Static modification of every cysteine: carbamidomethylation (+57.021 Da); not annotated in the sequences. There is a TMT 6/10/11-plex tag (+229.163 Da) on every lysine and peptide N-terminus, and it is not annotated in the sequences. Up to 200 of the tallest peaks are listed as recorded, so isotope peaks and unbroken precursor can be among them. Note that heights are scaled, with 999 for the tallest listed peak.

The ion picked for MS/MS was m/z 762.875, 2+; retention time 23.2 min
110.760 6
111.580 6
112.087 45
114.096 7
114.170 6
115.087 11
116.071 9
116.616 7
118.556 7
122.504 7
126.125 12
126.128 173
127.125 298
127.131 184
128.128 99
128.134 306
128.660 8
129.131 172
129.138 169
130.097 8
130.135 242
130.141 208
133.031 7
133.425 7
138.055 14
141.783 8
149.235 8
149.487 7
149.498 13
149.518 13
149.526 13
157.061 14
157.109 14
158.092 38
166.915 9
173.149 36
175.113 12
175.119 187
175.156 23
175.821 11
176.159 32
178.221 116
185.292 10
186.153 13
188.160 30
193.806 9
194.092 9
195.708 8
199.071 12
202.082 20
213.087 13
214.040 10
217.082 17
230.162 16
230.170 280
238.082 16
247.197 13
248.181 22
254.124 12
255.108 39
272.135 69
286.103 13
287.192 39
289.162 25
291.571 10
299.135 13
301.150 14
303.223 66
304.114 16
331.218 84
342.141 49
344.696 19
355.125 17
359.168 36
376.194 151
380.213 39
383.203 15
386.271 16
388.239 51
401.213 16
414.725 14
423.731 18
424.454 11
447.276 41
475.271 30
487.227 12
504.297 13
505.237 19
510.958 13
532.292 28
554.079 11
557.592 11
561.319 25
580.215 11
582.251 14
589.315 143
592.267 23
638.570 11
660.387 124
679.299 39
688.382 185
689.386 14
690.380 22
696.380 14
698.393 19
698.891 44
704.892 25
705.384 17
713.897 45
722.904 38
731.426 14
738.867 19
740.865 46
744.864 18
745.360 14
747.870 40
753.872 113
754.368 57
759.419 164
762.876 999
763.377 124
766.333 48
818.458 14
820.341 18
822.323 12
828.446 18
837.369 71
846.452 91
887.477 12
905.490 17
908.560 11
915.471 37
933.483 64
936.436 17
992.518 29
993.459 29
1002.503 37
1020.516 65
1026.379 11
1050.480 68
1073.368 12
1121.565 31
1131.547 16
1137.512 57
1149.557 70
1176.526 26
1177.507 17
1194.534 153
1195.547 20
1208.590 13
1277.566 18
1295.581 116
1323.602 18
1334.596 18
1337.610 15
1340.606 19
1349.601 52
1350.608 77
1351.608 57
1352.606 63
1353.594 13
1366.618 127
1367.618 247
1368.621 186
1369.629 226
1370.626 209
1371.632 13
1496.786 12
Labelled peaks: [(175.119, "y1 +R"), (289.162, "y2 +N"), (376.194, "y3 +S"), (505.237, "y4 +E"), (592.267, "y5 +S"), (679.299, "y6 +S"), (766.333, "y7 +S"), (837.369, "y8 +A"), (936.436, "y9 +V"), (993.459, "y10 +G"), (1050.480, "y11 +G"), (1137.512, "y12 +S"), (1194.534, "y13 +G"), (331.218, "b1 +T"), (388.239, "b2 +G"), (475.271, "b3 +S"), (532.292, "b4 +G"), (589.315, "b5 +G"), (688.382, "b6 +V"), (759.419, "b7 +A"), (846.452, "b8 +S"), (933.483, "b9 +S"), (1020.516, "b10 +S"), (1149.557, "b11 +E"), (157.109, "y1-H2O"), (158.092, "y1-NH3"), (272.135, "y2-NH3"), (359.168, "y3-NH3"), (487.227, "y4-H2O"), (820.341, "y8-NH3"), (1176.526, "y13-H2O"), (1177.507, "y13-NH3"), (828.446, "b8-H2O"), (915.471, "b9-H2O"), (1002.503, "b10-H2O"), (1131.547, "b11-H2O"), (303.223, "a1"), (447.276, "a3"), (504.297, "a4"), (561.319, "a5"), (660.387, "a6"), (731.426, "a7"), (818.458, "a8"), (905.490, "a9"), (992.518, "a10"), (1121.565, "a11"), (753.872, "parent-H2O^2"), (762.876, "parent^2"), (199.071, "int. SE-H2O"), (202.082, "int. SN"), (217.082, "int. SE"), (286.103, "int. SSE-H2O"), (301.150, "int. SGGV"), (304.114, "int. SSE"), (112.087, "immonium R-NH3"), (230.170, "tag ion"), (126.125, "reporter ion"), (126.128, "reporter ion"), (127.125, "reporter ion"), (127.131, "reporter ion"), (128.128, "reporter ion"), (128.134, "reporter ion"), (129.131, "reporter ion"), (129.138, "reporter ion"), (130.135, "reporter ion"), (130.141, "reporter ion"), (689.386, "b6+i"), (754.368, "parent-H2O^2+i"), (763.377, "parent^2+i"), (1195.547, "y13+i")]
Leading candidate: TGSGGVASSSESNR, very strong, 99%
Modified residues: only the fixed ones | Theoretical neutral mass: 1523.7379 Da | Intensity explained: 68% | Species: Mus musculus | Neutral mass: 1523.735 Da

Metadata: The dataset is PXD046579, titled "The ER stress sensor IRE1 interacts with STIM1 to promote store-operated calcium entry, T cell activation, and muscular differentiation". This one is from Mus musculus. Phosphoproteomic comparison of IRE1 knockout mouse embryonic fibroblasts with knockout cells re-expressing HA-tagged IRE1, grown in 25 mM glucose medium. Biological replicates of both genotypes were TMT-labelled, pooled and analysed in a single multiplexed run after phosphopeptide enrichment. The protease here was trypsin. Peptides were fragmented with HCD and the spectra were recorded on Orbitrap Fusion Lumos.